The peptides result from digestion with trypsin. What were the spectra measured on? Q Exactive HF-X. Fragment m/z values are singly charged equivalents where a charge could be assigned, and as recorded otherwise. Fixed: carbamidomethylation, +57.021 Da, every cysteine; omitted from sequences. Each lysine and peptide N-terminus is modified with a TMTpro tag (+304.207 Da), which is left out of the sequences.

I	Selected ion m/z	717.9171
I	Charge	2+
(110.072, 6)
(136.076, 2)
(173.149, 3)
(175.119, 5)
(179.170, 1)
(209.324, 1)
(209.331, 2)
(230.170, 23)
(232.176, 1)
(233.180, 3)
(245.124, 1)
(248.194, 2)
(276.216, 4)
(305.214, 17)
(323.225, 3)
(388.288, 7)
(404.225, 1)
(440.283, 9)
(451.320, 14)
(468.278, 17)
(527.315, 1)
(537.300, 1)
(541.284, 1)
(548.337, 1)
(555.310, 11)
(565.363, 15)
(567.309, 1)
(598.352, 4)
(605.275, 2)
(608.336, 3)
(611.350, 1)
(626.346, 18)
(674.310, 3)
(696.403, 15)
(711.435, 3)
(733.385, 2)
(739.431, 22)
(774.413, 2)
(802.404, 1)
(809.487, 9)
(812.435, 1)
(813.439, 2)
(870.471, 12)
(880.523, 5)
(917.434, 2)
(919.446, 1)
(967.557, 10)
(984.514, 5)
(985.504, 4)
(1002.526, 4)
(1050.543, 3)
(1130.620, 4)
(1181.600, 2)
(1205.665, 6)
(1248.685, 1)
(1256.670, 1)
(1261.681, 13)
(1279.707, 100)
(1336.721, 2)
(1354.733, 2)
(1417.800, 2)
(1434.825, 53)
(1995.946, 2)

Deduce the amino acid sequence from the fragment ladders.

The precursor's neutral mass is 1433.820 Da, given m/z 717.9171 and charge 2+.

y series, C-terminal end first, starting from the mass of water plus a proton (19.018):
y1 451.320: +432.302 = K(+304.21)
y2 565.363: +114.043 = N
y3 696.403: +131.040 = M
y4 809.487: +113.084 = L/I
y5 880.523: +71.036 = A
y6 967.557: +87.034 = S
Difference between MH+ and the last y ion: 467.27 = Y with the terminal +304.21

The b ions, taken from the N-terminus, build up from a proton (1.007):
b1 468.278: +467.271 = Y with the terminal +304.21
b2 555.310: +87.032 = S
b3 626.346: +71.036 = A
b4 739.431: +113.085 = L/I
b5 870.471: +131.040 = M
b6 984.514: +114.043 = N
The gap from the last b ion to the whole peptide (MH+, less water) is 432.30, which corresponds to K(+304.21)

Matched peptide: YSALMNK. Calculated mass: 1433.820 Da. Caveat: nothing in these steps tells L from I.

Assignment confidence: 99%
Identified fragments: 451.320 (y1+); 565.363 (y2+); 696.403 (y3+); 809.487 (y4+); 880.523 (y5+); 967.557 (y6+); 468.278 (b1+); 555.310 (b2+); 626.346 (b3+); 739.431 (b4+); 870.471 (b5+); 984.514 (b6+); 548.337 (y2-NH3+); 537.300 (b2-H2O+); 608.336 (b3-H2O+); 440.283 (a1+); 527.315 (a2+); 598.352 (a3+); 711.435 (a4+); 1434.825 (precursor+); 136.076 (imm(Y)); 305.214 (intact tag); 985.504 (b6+ 13C)